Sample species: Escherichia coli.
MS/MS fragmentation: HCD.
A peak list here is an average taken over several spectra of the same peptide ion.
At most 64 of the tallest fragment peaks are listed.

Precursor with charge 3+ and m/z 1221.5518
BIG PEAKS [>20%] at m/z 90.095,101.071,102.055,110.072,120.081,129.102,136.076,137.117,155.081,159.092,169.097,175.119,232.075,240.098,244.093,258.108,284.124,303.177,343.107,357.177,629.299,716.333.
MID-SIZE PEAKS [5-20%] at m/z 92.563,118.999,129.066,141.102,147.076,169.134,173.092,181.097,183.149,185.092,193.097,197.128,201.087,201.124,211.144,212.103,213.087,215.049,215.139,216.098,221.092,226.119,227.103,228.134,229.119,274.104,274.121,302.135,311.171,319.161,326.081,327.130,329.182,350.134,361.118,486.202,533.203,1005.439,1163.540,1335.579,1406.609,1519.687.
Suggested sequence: ATEQCVAETGDVYDALADKYLAIGC(cam)SCVSPNDQR
Confidence: good, 90%
Mods: carbamidomethylation on C25
Molecular formula: C152H240N42O57S3
Calculated mass: 3661.6335 Da
Bonds covered: 11 of 33
Organism: Escherichia coli
Peak identities:
101.07  immonium Q
102.06  immonium E
136.08  immonium Y
155.08  b2-H2O
173.09  b2
175.12  y1
274.10  TGD internal
274.12  CVA internal
284.12  b3-H2O
302.14  b3
303.18  y2
327.13  PND internal
343.11  EQC-H2O internal
350.13  YDA internal
361.12  EQC internal
533.20  b5
629.30  y5
716.33  y6
1005.44  y9
1335.58  y12
1406.61  y13
1519.69  y14